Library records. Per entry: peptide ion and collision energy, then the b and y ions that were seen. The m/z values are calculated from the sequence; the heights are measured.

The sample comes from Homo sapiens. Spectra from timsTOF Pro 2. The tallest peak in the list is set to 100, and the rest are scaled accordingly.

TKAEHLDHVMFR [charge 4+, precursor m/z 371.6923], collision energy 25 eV
301.187	100	b3
322.187	19	y2
453.228	81	y3
459.237	75	y7++
466.733	78	b8++
552.296	93	y4
689.355	39	y5
804.382	73	y6
917.466	100	y7

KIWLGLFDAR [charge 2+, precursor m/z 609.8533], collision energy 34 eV
246.156	10	y2
428.266	58	b3
508.251	45	y4
541.350	21	b4
621.336	24	y5
678.357	73	y6
711.455	37	b6
791.441	84	y7
973.551	10	b8
977.520	100	y8
1090.604	35	y9

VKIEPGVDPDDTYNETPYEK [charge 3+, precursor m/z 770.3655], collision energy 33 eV
276.155	64	y2
341.255	97	b3
439.219	62	y3
440.706	56	y7++
470.297	90	b4
522.238	65	y8++
536.271	90	y4
583.290	58	b11++
624.372	18	b6
633.814	64	b12++
637.319	100	y5
715.346	44	b13++
723.440	43	b7
736.315	75	y12++
766.362	61	y6
772.367	56	b14++
793.828	64	y13++
836.889	36	b15++
838.467	96	b8
880.405	64	y7
887.413	49	b16++
920.400	74	y16++
935.520	46	b9
935.939	31	b17++
1041.463	71	y18++
1043.468	61	y8
1050.547	71	b10
1081.992	56	b19++
1144.516	29	y9
1165.573	58	b11
1259.543	44	y10
1266.621	14	b12
1471.622	14	y12

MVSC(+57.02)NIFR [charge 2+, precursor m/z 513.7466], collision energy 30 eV
175.119	34	y1
231.116	48	b2
318.148	21	b3
322.187	34	y2
435.271	34	y3
549.314	63	y4
709.345	19	y5
796.377	100	y6
895.445	76	y7

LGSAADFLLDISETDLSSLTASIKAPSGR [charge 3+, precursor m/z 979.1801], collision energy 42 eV
258.145	70	b3
416.225	24	y4
443.759	34	y9++
487.262	11	y5
515.246	100	b6
637.857	48	y13++
662.314	22	b7
694.399	61	y14++
728.441	22	y7
775.398	24	b8
888.483	38	b9
967.015	30	y19++
987.558	43	y10
1024.529	23	y20++
1081.071	50	y21++
1137.613	28	y22++
1211.147	20	y23++
1268.661	33	y24++
1304.179	43	y25++

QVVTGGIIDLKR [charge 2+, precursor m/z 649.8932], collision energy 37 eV
228.134	86	b2
416.298	100	y3
757.493	28	y6
871.536	58	y8
972.584	95	y9
1071.652	13	y10

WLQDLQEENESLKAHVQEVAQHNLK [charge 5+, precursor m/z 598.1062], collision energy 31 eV
300.171	47	b2
374.240	20	y3
511.299	51	y4
533.786	47	y9++
543.256	83	b4
639.357	23	y5
656.340	22	b5
687.368	12	y12++
710.394	45	y6
751.415	57	y13++
809.463	25	y7
913.441	19	b7
915.995	100	y16++
938.505	31	y8
1042.484	10	b8
1066.564	19	y9
1102.059	62	y19++
1165.632	10	y10

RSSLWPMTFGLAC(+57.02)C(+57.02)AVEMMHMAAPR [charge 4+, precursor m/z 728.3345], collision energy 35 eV
272.172	59	y2
341.676	76	y6++
343.209	49	y3
414.246	92	y4
429.718	55	b7++
444.257	65	b4
480.242	80	b8++
537.238	45	y9++
545.286	34	y5
582.287	55	b10++
630.336	76	b5
674.348	43	b12++
682.345	100	y6
858.429	71	b7
874.382	26	y15++
902.893	51	y16++
944.426	60	y8
959.477	55	b8
1026.951	25	y18++
1073.469	88	y9
1163.567	11	b10
1276.651	12	b11

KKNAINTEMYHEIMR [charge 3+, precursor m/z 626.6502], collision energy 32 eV
490.228	91	y7++
515.771	40	b9++
548.286	49	y4
597.303	38	b10++
685.345	85	y5
718.837	100	y11++
811.377	96	y13++
848.408	22	y6
899.495	45	b8
1108.491	20	y8
1621.746	20	y13

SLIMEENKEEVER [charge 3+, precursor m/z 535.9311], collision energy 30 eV
304.162	16	y2
395.209	12	y6++
403.230	42	y3
452.230	34	y7++
516.751	10	y8++
532.273	100	y4
581.273	74	y9++
646.793	66	y10++
661.315	43	y5
703.333	29	b6
703.335	10	y11++
789.410	20	y6
903.453	12	y7
1032.496	9	y8
1161.538	12	y9
1292.579	10	y10